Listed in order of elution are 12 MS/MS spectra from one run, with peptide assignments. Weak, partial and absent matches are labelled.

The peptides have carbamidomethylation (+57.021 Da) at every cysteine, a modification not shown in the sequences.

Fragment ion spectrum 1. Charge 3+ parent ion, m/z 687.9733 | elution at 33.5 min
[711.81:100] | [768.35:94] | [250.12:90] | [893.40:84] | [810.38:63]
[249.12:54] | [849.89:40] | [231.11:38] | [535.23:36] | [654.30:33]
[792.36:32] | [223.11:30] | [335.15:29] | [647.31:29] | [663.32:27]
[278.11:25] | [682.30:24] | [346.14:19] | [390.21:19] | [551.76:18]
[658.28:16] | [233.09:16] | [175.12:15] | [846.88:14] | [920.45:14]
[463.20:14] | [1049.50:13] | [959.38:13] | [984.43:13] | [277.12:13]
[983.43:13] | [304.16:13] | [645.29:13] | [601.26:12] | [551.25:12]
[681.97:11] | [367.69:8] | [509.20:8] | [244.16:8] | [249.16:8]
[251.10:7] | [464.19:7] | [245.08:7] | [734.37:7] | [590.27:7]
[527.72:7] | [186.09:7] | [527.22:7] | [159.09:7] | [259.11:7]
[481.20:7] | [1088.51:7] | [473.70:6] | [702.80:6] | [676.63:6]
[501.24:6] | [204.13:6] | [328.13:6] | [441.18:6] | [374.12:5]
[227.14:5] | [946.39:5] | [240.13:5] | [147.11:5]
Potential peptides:
* EFSYLDEEEKEKAECR, very high
PTMs: only the fixed ones | Monoisotopic mass: 2060.8997 Da | Precursor mass error: -0.8 ppm | Taxon: Homo sapiens
Marked peaks: y1 = 175.12, internal SY-CO = 223.11, internal SY-H2O = 233.09, internal DE = 245.08, a2 = 249.12, internal SY = 251.10, b2-H2O = 259.11, b2 = 277.12, y2 = 335.15, b3-H2O = 346.14, internal DEE = 374.12, y3 = 464.19, b4-H2O = 509.20, y4 = 535.23, y10-H2O²⁺ = 645.29, y10²⁺ = 654.30, y5 = 663.32, precursor-H2O³⁺ = 681.97, precursor-NH3³⁺ = 682.30, y11-H2O²⁺ = 702.80, y11²⁺ = 711.81, y12²⁺ = 768.35, y6 = 792.36, y13²⁺ = 849.89, y14²⁺ = 893.40, y7 = 920.45, y8 = 1049.50

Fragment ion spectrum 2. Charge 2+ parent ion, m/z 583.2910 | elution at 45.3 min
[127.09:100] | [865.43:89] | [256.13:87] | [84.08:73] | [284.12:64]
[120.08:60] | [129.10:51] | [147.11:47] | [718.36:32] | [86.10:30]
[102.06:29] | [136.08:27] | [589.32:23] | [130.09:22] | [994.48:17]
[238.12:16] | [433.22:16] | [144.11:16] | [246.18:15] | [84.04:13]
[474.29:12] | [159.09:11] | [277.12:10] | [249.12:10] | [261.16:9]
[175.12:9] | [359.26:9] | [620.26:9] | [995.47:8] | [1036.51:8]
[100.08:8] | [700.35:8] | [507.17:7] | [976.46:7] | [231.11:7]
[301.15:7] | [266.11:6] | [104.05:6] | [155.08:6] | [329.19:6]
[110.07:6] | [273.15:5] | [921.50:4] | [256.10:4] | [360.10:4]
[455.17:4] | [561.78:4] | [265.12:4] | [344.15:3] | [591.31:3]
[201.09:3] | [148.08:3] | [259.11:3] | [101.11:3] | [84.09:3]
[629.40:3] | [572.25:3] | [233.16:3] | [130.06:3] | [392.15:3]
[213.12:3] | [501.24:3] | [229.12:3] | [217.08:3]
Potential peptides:
* (+43.01)-KEFEDDLVK, very high
PTMs: carbamylation on the N-terminus | Monoisotopic mass: 1164.5663 Da | Precursor mass error: +1.0 ppm | Taxon: Homo sapiens
Marked peaks: imm E-H2O = 84.04, imm K-NH3 = 84.08, imm L/I = 86.10, imm K = 101.11, imm E = 102.06, imm F = 120.08, y1-H2O = 129.10, y1-NH3 = 130.09, a1 = 144.11, y1 = 147.11, internal DL = 229.12, y2 = 246.18, internal EF-CO = 249.12, internal EF-H2O = 259.11, a2 = 273.15, internal EF = 277.12, b2-NH3 = 284.12, b2 = 301.15, internal DDL = 344.15, y3 = 359.26, internal EDD = 360.10, internal FED = 392.15, y7²⁺ = 433.22, y4 = 474.29, internal FEDD = 507.17, y5 = 589.32, y6-H2O = 700.35, y6 = 718.36, y7 = 865.43, y8-H2O = 976.46, y8 = 994.48

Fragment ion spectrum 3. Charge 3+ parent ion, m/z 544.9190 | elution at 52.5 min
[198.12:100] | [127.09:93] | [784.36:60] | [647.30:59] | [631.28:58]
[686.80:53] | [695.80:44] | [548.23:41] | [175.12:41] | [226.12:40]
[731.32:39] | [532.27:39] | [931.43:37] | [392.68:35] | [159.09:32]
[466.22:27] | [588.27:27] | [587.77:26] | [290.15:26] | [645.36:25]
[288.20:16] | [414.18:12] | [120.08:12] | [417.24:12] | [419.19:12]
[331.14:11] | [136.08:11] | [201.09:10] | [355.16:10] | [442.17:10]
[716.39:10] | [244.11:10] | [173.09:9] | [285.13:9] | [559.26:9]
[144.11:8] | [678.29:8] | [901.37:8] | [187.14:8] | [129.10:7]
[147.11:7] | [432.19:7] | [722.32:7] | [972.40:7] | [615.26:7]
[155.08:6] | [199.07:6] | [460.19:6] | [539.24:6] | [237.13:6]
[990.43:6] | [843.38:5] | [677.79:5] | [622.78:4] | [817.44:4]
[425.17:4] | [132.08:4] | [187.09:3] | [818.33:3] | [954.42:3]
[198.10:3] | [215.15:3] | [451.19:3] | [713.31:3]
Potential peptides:
* (+43.01)-KAESGWFHVEEDR, very high
PTMs: carbamylation on the N-terminus | Monoisotopic mass: 1631.7328 Da | Precursor mass error: +1.4 ppm | Taxon: Homo sapiens
Marked peaks: imm F = 120.08, a1 = 144.11, imm W = 159.09, internal AE-CO = 173.09, y1 = 175.12, internal AE = 201.09, a2 = 215.15, b2-NH3 = 226.12, internal HV = 237.13, internal GW = 244.11, internal FH = 285.13, y2 = 290.15, internal SGW = 331.14, b3-NH3 = 355.16, y6²⁺ = 392.68, y3 = 419.19, internal ESGW = 460.19, y7²⁺ = 466.22, precursor-NH3³⁺ = 539.24, y4 = 548.23, y8²⁺ = 559.26, y9²⁺ = 587.77, y9²⁺ M+1 = 588.27, y10²⁺ = 631.28, y5 = 647.30, y11-H2O²⁺ = 686.80, y11²⁺ = 695.80, y12-H2O²⁺ = 722.32, y12²⁺ = 731.32, y6 = 784.36, y7 = 931.43

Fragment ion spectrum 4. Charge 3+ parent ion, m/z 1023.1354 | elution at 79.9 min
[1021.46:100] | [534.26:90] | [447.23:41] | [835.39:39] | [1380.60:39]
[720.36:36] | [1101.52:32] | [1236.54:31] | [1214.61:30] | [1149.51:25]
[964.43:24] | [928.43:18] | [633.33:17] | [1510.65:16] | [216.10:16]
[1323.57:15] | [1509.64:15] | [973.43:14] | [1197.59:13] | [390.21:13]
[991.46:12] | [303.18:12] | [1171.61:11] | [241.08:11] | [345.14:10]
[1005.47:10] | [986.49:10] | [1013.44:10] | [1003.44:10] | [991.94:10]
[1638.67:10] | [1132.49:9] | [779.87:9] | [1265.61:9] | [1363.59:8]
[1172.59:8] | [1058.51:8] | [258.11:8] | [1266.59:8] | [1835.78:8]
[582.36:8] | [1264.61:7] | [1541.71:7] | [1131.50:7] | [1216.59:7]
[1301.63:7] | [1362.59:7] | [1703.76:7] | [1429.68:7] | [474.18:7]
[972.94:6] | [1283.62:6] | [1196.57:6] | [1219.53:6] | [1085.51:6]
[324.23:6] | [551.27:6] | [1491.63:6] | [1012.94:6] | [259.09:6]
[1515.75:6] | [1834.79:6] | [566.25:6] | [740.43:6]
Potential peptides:
* (+43.01)-LPLSKGTMDDISQEEGSSQGEDSVSGSQR, very high
PTMs: carbamylation on the N-terminus | Monoisotopic mass: 3066.3684 Da | Precursor mass error: +5.2 ppm | Taxon: Homo sapiens
Marked peaks: internal SQ = 216.10, internal EE-H2O = 241.08, internal QE = 258.11, internal EE = 259.09, y2 = 303.18, internal SQE = 345.14, y3 = 390.21, y4 = 447.23, internal SQEE = 474.18, y5 = 534.26, b10²⁺ = 551.27, y11-H2O²⁺ = 566.25, b5 = 582.36, y6 = 633.33, y7 = 720.36, b7 = 740.43, b14²⁺ = 779.87, y8 = 835.39, y9 = 964.43, b9 = 986.49, y10-H2O = 1003.44, y10 = 1021.46, b10 = 1101.52, y11-H2O = 1131.50, y11-NH3 = 1132.49, y11 = 1149.51, b11-NH3 = 1197.59, b11 = 1214.61, y12-NH3 = 1219.53, y12 = 1236.54, b12-H2O = 1283.62, b12 = 1301.63, y13 = 1323.57, y14-H2O = 1362.59, y14-NH3 = 1363.59, y14 = 1380.60, b13 = 1429.68, y15-H2O = 1491.63, y15 = 1509.64, y15 M+1 = 1510.65, b14-NH3 = 1541.71, y16 = 1638.67, y18-H2O = 1835.78

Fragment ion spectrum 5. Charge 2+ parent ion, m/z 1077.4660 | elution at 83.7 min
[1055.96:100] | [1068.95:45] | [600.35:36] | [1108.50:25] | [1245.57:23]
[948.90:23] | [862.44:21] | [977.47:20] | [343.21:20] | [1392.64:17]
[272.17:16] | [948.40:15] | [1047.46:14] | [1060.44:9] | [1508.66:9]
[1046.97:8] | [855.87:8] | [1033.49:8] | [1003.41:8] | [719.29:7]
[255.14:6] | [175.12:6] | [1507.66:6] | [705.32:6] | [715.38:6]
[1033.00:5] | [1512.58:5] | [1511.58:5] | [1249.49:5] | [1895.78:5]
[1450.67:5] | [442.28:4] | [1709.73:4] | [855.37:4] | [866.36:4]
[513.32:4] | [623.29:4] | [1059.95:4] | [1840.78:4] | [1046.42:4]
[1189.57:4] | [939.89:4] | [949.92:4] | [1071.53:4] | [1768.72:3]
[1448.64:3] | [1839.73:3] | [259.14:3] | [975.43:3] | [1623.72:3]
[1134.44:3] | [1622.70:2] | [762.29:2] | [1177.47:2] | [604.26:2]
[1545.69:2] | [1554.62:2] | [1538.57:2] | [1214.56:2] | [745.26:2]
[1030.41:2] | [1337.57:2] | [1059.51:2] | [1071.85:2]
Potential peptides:
* (+43.01)-SKGESDDFHMDFDSAVAPR, very high
PTMs: carbamylation on the N-terminus | Monoisotopic mass: 2152.9120 Da | Precursor mass error: +2.5 ppm | Taxon: Homo sapiens
Marked peaks: y1 = 175.12, y2-NH3 = 255.14, b2 = 259.14, y2 = 272.17, y3 = 343.21, y4 = 442.28, y5 = 513.32, y6 = 600.35, y11²⁺ = 623.29, y7 = 715.38, b7-NH3 = 745.26, b7 = 762.29, y15²⁺ = 855.37, y15²⁺ M+1 = 855.87, y8 = 862.44, y17-NH3²⁺ = 939.89, y17²⁺ = 948.40, y17²⁺ M+1 = 948.90, y9 = 977.47, b9 = 1046.42, precursor-NH3²⁺ = 1068.95, y10 = 1108.50, b10 = 1177.47, y11 = 1245.57, y12 = 1392.64, y13 = 1507.66, y13 M+1 = 1508.66, y14 = 1622.70, y15 = 1709.73, y17 = 1895.78

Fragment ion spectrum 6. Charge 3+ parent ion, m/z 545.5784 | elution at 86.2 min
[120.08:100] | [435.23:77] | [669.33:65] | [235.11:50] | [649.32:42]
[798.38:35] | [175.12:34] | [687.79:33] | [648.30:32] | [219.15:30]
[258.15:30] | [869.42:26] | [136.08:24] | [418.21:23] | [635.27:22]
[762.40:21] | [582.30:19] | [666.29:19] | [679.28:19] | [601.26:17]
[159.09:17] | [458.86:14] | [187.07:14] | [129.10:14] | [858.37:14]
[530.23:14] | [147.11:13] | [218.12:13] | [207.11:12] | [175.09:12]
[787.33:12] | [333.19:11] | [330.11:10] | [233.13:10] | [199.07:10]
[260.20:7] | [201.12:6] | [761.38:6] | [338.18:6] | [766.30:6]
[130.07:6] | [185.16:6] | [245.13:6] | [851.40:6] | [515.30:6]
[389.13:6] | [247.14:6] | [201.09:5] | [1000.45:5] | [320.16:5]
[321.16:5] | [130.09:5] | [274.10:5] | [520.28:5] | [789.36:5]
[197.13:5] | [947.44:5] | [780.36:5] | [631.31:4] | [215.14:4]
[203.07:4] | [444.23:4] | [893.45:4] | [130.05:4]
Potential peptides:
* FVDSGEMAESFPYR, very high
PTMs: none | Monoisotopic mass: 1633.7083 Da | Precursor mass error: +3.1 ppm | Taxon: Homo sapiens
Marked peaks: imm F = 120.08, imm Y = 136.08, y1 = 175.12, internal GE = 187.07, internal AE = 201.09, internal DS = 203.07, internal SF-CO = 207.11, y3²⁺ = 218.12, a2 = 219.15, internal SF = 235.11, b2 = 247.14, internal SGE = 274.10, y2-NH3 = 321.16, y2 = 338.18, internal DSGE = 389.13, y3-NH3 = 418.21, y3 = 435.23, y4 = 582.30, b6 = 635.27, y5 = 669.33, b7 = 766.30, y6-H2O = 780.36, y6 = 798.38, y7-H2O = 851.40, y7 = 869.42, y8 = 1000.45

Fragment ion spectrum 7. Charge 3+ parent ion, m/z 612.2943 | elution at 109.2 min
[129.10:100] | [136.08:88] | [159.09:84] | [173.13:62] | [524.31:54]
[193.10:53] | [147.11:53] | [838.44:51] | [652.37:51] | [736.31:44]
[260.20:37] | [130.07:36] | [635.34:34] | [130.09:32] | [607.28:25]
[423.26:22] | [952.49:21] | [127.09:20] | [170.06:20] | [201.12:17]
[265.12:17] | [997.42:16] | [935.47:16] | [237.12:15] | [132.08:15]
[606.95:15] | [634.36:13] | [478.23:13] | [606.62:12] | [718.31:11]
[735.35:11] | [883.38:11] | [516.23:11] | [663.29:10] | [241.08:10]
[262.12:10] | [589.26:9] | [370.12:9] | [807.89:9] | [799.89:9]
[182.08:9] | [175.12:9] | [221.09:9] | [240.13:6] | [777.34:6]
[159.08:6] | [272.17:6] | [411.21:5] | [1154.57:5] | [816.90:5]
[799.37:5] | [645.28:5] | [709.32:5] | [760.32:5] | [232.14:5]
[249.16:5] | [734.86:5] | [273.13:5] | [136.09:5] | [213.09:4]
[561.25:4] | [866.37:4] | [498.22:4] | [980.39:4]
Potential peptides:
* GYKEEEFNWQTYLK, very high
PTMs: none | Monoisotopic mass: 1833.8574 Da | Precursor mass error: +2.0 ppm | Taxon: Homo sapiens
Marked peaks: y1-H2O = 129.10, y1-NH3 = 130.09, imm Y = 136.08, y1 = 147.11, imm W = 159.09, a2 = 193.10, b2 = 221.09, internal TY-CO = 237.12, y2 = 260.20, internal FN = 262.12, internal TY = 265.12, y6-NH3²⁺ = 411.21, y3 = 423.26, b4 = 478.23, internal KEEE = 516.23, y4 = 524.31, b5-H2O = 589.26, precursor-NH3³⁺ = 606.62, precursor-NH3³⁺ M+1 = 606.95, b5 = 607.28, y5-H2O = 634.36, y5-NH3 = 635.34, y5 = 652.37, b6-H2O = 718.31, b6 = 736.31, y12-NH3²⁺ = 799.37, y12²⁺ = 807.89, y6 = 838.44, b7-NH3 = 866.37, b7 = 883.38, y7-NH3 = 935.47, y7 = 952.49, b8-NH3 = 980.39, b8 = 997.42

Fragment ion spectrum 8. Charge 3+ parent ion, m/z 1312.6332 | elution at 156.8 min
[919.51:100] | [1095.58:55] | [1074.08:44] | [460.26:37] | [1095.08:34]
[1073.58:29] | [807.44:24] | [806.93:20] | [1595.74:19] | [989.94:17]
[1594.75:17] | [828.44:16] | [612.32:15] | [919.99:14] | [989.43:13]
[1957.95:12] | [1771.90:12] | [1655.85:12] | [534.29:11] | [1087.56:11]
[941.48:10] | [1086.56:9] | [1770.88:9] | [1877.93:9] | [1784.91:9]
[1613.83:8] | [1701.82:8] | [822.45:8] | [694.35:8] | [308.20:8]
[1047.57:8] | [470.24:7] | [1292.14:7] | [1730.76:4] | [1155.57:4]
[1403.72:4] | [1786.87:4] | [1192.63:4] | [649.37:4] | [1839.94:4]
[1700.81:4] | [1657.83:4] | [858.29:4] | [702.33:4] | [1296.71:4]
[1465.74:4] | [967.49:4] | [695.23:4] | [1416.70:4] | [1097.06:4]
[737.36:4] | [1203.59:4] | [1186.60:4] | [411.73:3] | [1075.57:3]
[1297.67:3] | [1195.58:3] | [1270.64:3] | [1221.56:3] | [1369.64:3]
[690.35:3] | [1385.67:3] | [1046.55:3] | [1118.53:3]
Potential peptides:
* GDDYFNYNVQQTSTNPPLPEPGYFTK(+43.01)PPIAAHASR, high
PTMs: carbamylation on K26 | Monoisotopic mass: 3934.8551 Da | Precursor mass error: +5.8 ppm | Taxon: Homo sapiens
Marked peaks: internal PPL = 308.20, y8²⁺ = 411.73, y9²⁺ = 460.26, y4 = 470.24, internal PPLPE = 534.29, y6 = 612.32, b6-NH3 = 695.23, internal PGYFTK(+43.01) = 737.36, y8 = 822.45, y15²⁺ = 828.44, b7-NH3 = 858.29, y9 = 919.51, y17²⁺ = 941.48, y19²⁺ = 1046.55, y10-NH3 = 1073.58, y20-NH3²⁺ = 1086.56, y20²⁺ = 1095.08, y20²⁺ M+1 = 1095.58, y27-NH3²⁺ = 1465.74, y15 = 1655.85, y16 = 1784.91

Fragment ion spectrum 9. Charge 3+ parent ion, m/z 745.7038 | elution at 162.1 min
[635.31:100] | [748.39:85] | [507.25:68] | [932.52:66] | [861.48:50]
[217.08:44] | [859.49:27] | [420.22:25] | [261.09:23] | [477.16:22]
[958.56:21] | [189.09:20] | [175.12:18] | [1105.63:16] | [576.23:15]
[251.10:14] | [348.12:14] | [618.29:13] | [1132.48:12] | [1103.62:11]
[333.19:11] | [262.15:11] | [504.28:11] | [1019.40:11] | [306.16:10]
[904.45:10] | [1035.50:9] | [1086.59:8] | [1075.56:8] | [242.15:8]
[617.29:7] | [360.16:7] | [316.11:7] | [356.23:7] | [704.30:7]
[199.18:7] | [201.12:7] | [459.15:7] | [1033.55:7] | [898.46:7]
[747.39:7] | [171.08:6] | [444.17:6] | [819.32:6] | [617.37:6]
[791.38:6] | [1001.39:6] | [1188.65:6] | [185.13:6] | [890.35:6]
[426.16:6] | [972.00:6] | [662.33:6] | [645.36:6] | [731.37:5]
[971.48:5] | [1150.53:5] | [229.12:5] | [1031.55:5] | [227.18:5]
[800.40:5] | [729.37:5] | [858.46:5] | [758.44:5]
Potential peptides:
* SEMEVQDAELK(+43.01)ALLQSSASR, very high
PTMs: carbamylation on K11 | Monoisotopic mass: 2234.0849 Da | Precursor mass error: +2.1 ppm | Taxon: Homo sapiens
Marked peaks: y1 = 175.12, internal AL = 185.13, a2 = 189.09, internal LL-CO = 199.18, internal EV-CO = 201.12, b2 = 217.08, internal LL = 227.18, internal EV = 229.12, internal LQ = 242.15, internal EM = 261.09, y2 = 262.15, internal DAE = 316.11, y3 = 333.19, b3 = 348.12, internal LK(+43.01)A = 356.23, internal MEV = 360.16, y4 = 420.22, internal QDAE = 444.17, b4-H2O = 459.15, b4 = 477.16, y5 = 507.25, b5 = 576.23, y6-NH3 = 618.29, y6 = 635.31, b6 = 704.30, y7-NH3 = 731.37, y7 = 748.39, b7 = 819.32, y8 = 861.48, b8 = 890.35, y9 = 932.52, b9-H2O = 1001.39, b9 = 1019.40, y10-NH3 = 1086.59, y10 = 1103.62, b10 = 1132.48

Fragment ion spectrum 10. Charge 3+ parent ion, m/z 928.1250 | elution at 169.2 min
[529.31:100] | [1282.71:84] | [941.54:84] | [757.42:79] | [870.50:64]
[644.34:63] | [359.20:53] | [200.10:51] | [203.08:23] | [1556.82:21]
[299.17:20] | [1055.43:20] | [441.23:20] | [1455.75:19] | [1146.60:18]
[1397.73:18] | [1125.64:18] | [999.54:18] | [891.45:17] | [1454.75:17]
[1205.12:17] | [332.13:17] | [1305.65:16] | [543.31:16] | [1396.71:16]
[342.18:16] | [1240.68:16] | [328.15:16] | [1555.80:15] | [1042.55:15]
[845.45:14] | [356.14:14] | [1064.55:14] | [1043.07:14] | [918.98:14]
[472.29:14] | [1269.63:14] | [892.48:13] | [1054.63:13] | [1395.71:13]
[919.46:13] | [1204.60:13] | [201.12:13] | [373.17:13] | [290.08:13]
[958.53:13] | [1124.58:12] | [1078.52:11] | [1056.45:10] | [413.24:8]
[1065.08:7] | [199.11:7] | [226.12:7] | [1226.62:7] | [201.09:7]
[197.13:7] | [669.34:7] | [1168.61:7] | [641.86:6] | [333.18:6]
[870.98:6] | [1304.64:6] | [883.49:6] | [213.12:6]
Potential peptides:
* (+43.01)-MAECYTMLKQDKDAIAILDGIPSR, high
PTMs: carbamylation on the N-terminus | Monoisotopic mass: 2781.3500 Da | Precursor mass error: +1.2 ppm | Taxon: Homo sapiens
Marked peaks: internal AE = 201.09, internal EC = 290.08, y3-NH3 = 342.18, y3 = 359.20, y4 = 472.29, y5 = 529.31, y6 = 644.34, y7 = 757.42, y8 = 870.50, y9 = 941.54, y19²⁺ = 1043.07, y10 = 1054.63, y20²⁺ = 1124.58, y11 = 1125.64, y21²⁺ = 1204.60, y12 = 1240.68, b23²⁺ = 1304.64
Probably co-isolated: AQVTGDPGAVLWLEEIR (2+, m/z 927.49): b2 = 200.10, b3 = 299.17, y6 = 845.45, y7 = 958.53, y11 = 1282.71, y12 = 1397.73, y13 = 1454.75, y14 = 1555.80

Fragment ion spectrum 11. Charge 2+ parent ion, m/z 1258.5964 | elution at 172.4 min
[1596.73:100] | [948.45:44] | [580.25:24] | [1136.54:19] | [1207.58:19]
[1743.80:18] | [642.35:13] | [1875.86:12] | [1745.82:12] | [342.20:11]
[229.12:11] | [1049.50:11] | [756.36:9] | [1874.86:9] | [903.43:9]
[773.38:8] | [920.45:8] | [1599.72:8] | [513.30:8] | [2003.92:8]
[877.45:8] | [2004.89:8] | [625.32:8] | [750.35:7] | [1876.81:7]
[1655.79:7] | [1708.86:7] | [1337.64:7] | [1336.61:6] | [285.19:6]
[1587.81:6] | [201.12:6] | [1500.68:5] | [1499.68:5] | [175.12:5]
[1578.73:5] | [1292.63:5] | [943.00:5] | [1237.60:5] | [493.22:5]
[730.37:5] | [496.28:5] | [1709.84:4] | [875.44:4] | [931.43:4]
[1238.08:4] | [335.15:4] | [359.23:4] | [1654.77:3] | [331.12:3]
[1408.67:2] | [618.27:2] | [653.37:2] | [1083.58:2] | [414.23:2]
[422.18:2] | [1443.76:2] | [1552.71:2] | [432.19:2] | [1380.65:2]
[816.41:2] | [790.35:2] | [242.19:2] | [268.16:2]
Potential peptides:
* (+43.01)-DILKEMFPYEASTPTGISASCR, low
* DILK(+43.01)EMFPYEASTPTGISASCR, low
Taxon: Homo sapiens
Marked peaks under the best match: y1 = 175.12, internal IS = 201.12, internal LK = 242.19, y2 = 335.15, y3 = 422.18, y4 = 493.22, b4-NH3 = 496.28, b4 = 513.30, y5 = 580.25, b5-NH3 = 625.32, b5 = 642.35, y7 = 750.35, b6-NH3 = 756.36, b6 = 773.38, y15-NH3²⁺ = 790.35, b7-NH3 = 903.43, b7 = 920.45, y9-NH3 = 931.43, y9 = 948.45, y10 = 1049.50, y11 = 1136.54, y12 = 1207.58, y13 = 1336.61, b11 = 1380.65, y14 = 1499.68, y14 M+1 = 1500.68, y15-H2O = 1578.73, y15 = 1596.73, y16 = 1743.80, y17 = 1874.86, y17 M+1 = 1875.86

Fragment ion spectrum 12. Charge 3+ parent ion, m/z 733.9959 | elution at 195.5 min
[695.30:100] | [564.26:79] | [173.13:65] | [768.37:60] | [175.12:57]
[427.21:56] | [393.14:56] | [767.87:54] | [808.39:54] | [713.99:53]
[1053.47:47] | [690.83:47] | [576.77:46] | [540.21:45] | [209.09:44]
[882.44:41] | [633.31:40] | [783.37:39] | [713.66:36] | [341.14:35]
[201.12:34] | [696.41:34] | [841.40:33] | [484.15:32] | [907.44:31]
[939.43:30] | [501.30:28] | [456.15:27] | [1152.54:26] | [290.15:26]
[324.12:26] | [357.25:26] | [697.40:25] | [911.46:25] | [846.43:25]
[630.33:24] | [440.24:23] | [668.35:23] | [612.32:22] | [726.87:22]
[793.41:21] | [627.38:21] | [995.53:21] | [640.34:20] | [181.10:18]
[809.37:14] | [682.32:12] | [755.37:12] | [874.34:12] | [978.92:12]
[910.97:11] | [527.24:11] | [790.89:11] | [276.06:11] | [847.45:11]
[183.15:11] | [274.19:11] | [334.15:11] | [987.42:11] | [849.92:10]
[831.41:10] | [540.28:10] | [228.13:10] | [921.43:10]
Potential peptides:
* (+43.01)-EPDCFKDIVNMLMHHDR, moderate
* EPDCFK(+43.01)DIVNMLMHHDR, very low
Taxon: Homo sapiens
Marked peaks under the best match: y1 = 175.12, y2 = 290.15, y3 = 427.21, y8²⁺ = 527.24, y4 = 564.26, y9²⁺ = 576.77, y10²⁺ = 633.31, y11-NH3²⁺ = 682.32, y11²⁺ = 690.83, y5 = 695.30, y6 = 808.39, y7 = 939.43, y8 = 1053.47, y9 = 1152.54

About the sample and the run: Source species: Homo sapiens. Enzymatic digestion was performed using trypsin. Note that fragmentation was by HCD.